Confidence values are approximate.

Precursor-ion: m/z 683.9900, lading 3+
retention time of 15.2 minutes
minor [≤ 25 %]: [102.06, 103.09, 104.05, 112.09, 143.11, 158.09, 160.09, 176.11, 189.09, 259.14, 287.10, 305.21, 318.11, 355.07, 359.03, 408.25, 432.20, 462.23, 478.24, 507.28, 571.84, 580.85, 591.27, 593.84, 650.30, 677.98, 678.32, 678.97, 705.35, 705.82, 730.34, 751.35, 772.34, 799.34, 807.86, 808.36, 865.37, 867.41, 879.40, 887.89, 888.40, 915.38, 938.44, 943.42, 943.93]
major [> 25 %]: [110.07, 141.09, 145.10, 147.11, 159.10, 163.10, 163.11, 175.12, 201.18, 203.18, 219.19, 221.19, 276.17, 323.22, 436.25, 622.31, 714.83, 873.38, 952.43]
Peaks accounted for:
102.06 E immonium
104.05 M immonium
110.07 H immonium
112.09 R-NH3 immonium
158.09 y1-NH3
175.12 y1
259.14 y2-NH3
276.17 y2
408.25 a1
436.25 b1
462.23 y4
478.24 y8++
507.28 b2
591.27 y5
622.31 b3
650.30 y12++
677.98 precursor-H2O+++
678.32 precursor-NH3+++
705.82 y13-H2O++
714.83 y13++
730.34 b11++
751.35 b4
772.34 y14++
799.34 y15-NH3++
807.86 y15++
808.36 y15++ M+1
867.41 y7-NH3
879.40 b14-NH3++
887.89 b14++
888.40 b14++ M+1
938.44 b15++
Peptide matches:
1. [iTRAQ8plex]-MADEAGSEAHREGETR, firm, 99%
Monoisotopic mass: 2048.9488 Da; Cleavages seen: 9 of 15; Precursor neutral mass: 2048.948 Da; Residues whose order the peaks leave open: A5-E8, A9-R11, G13-E14

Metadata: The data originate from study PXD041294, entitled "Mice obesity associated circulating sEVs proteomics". Recorded for this sample: organism: Mus musculus; strain: C57BL/6; material: circulating small extracellular vesicles from blood; extract: ultracentrifugation-purified small extracellular vesicles, tryptic peptides; diet: control diet and high fat diet samples mixed (iTRAQ). Cleavage enzyme: trypsin. These spectra were measured on Q Exactive.